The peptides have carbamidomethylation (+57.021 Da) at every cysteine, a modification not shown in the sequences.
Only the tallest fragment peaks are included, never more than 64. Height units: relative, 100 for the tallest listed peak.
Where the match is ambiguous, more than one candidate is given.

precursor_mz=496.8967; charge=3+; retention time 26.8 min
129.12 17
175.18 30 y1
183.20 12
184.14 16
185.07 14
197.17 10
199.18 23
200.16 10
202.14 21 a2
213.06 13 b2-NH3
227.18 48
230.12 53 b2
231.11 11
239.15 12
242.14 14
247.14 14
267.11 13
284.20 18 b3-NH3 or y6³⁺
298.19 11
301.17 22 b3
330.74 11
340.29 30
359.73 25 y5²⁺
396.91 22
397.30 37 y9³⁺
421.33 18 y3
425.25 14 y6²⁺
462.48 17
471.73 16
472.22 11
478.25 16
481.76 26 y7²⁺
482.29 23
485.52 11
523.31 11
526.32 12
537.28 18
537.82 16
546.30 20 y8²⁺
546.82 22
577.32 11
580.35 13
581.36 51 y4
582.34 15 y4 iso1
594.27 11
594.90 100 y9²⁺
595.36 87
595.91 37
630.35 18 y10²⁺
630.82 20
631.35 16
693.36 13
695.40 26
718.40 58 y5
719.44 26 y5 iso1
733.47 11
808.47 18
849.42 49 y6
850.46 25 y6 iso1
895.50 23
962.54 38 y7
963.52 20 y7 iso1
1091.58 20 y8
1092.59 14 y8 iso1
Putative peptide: NDAPELMHCFVR
ID confidence: almost certain
Other candidates: -
Calculated monoisotopic mass: 1487.6650 Da | Precursor mass error: +2.2 ppm | Explained intensity: 49% | Backbone bonds with an ion: 9 of 11 | Organism: Nitrosopumilus maritimus | Neutral mass: 1487.668 Da

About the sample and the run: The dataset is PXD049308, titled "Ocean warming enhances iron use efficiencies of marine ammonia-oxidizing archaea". Organism(s): Nitrosopumilus maritimus SCM1. Sample conditions: strain: SCM1; material: whole cells; medium: trace metal clean medium with 1 mM ammonia. The proteins were cleaved with trypsin. Tandem mass spectra were obtained on Orbitrap Fusion. Low-resolution MS/MS; allow 0.5 m/z on fragment masses.